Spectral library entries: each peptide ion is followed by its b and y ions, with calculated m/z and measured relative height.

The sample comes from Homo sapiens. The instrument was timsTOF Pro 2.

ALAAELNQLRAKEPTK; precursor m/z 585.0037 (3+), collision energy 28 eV
256.1656	11	b3
345.2133	11	y3
415.2481	21	y7^2+
456.2453	7	b5
474.2558	15	y4
535.8195	6	y9^2+
569.3293	18	b6
592.8409	77	y10^2+
649.3830	30	y11^2+
704.8990	11	b13^2+
713.9042	31	y12^2+
749.4229	64	y13^2+
784.9414	100	y14^2+
841.4834	12	y15^2+
942.5731	2	y8

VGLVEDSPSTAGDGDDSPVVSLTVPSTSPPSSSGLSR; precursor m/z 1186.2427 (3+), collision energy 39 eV
262.1510	52	y2
630.3149	51	y13^2+
730.3730	100	y15^2+
887.4581	19	y9
974.4902	12	y10
1056.5208	69	b11
1162.5698	25	y12
1259.6226	39	y13
1459.7388	34	y15

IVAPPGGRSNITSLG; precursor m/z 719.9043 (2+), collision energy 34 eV
213.1598	50	b2
284.1969	59	b3
377.2031	48	y4
381.2496	33	b4
478.3024	57	b5
535.3239	24	b6
604.3301	29	y6
691.3621	48	y7
904.4847	19	y9
949.5214	40	b10
961.5062	36	y10
1058.5588	100	y11
1062.6055	44	b11
1155.6117	58	y12
1163.6531	16	b12
1226.6488	44	y13
1250.6852	54	b13

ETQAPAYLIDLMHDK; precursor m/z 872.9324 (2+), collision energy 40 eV
231.0975	50	b2
359.1561	100	b3
399.1987	16	y3
430.1932	42	b4
527.2460	25	b5
530.2391	22	y4
598.2831	35	b6
643.3232	43	y5
758.3502	26	y6
761.3464	13	b7
871.4342	50	y7
874.4305	31	b8
984.5182	44	y8
1147.5817	14	y9
1218.6188	22	y10
1315.6715	23	y11
1386.7086	29	y12
1483.7250	12	b13

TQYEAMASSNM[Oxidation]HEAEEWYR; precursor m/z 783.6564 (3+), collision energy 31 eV
230.1135	20	b2
338.1823	2	y2
393.1768	12	b3
522.2195	16	b4
524.2616	4	y3
560.2463	6	y8^2+
593.2566	23	b5
633.7640	7	y9^2+
653.3042	7	y4
690.7855	7	y10^2+
724.2971	10	b6
734.3015	9	y11^2+
748.7927	7	b13^2+
777.8175	41	y12^2+
782.3468	4	y5
784.3112	6	b14^2+
795.3342	5	b7
813.3361	33	y13^2+
848.8325	5	b15^2+
853.3839	7	y6
878.8563	28	y14^2+
882.3662	12	b8
914.3749	32	y15^2+
969.3983	2	b9
978.8962	40	y16^2+
982.4265	4	y7
1060.4279	100	y17^2+
1083.4412	2	b10
1119.4854	3	y8
1124.4572	3	y18^2+
1266.5208	1	y9

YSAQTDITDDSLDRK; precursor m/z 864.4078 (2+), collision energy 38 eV
251.1026	40	b2
303.2139	49	y2
450.1983	21	b4
531.3250	36	y4
551.2460	35	b5
618.3569	100	y5
666.2729	38	b6
733.3839	41	y6
779.3570	33	b7
848.4108	37	y7
880.4047	40	b8
949.4585	48	y8
995.4316	8	b9
1062.5426	37	y9
1177.5696	15	y10
1278.6172	14	y11
1425.6016	28	b13

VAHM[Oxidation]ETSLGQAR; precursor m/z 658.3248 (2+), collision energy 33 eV
308.1717	71	b3
431.2361	46	y4
455.2071	24	b4
544.3202	54	y5
584.2497	79	b5
631.3522	100	y6
685.2974	50	b6
732.3999	48	y7
772.3294	49	b7
861.4424	42	y8
885.4135	21	b8
942.4349	51	b9
1008.4778	52	y9
1145.5367	9	y10

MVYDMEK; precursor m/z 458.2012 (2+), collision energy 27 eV
276.1554	4	y2
407.1959	8	y3
509.2065	5	b4
522.2228	23	y4
685.2861	100	y5
784.3546	44	y6

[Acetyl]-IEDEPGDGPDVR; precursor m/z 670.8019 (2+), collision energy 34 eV
486.2671	47	y4
529.2141	30	b4
683.2883	14	b6
812.3897	100	y8
855.3367	22	b8
941.4323	73	y9
1056.4592	35	y10

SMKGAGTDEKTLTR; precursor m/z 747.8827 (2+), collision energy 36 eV
475.2333	83	b5
877.3720	48	b9
1020.5320	83	y9
1091.5691	100	y10
1148.5906	63	y11

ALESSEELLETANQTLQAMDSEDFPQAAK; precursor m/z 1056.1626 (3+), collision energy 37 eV
218.1499	85	y2
314.1711	52	b3
401.2031	85	b4
488.2351	76	b5
514.2984	47	y5
661.3668	73	y6
719.3194	78	y13^2+
746.3203	64	b7
775.8614	32	y14^2+
776.3937	36	y7
826.3853	58	y15^2+
859.4044	100	b8
890.4146	52	y16^2+
905.4363	77	y8
947.4360	11	y17^2+
972.4884	32	b9
982.9545	49	y18^2+
992.4683	45	y9
1033.4784	79	y19^2+
1097.9996	39	y20^2+
1101.5310	42	b10
1107.4952	37	y10
1154.5417	60	y21^2+
1202.5787	38	b11
1211.0837	42	y22^2+
1238.5358	23	y11
1273.6158	50	b12
1309.5729	28	y12
1550.7156	50	y14

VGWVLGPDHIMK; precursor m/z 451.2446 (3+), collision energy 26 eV
343.1765	47	b3
370.6916	100	y6^2+
391.2374	11	y3
399.2024	52	y7^2+
442.2449	64	b4
455.7444	58	y8^2+
505.2786	56	y9^2+
528.2963	46	y4
603.3104	81	b11^2+
626.8290	56	y11^2+
740.3760	33	y6
797.3975	64	y7
910.4815	67	y8
1009.5499	45	y9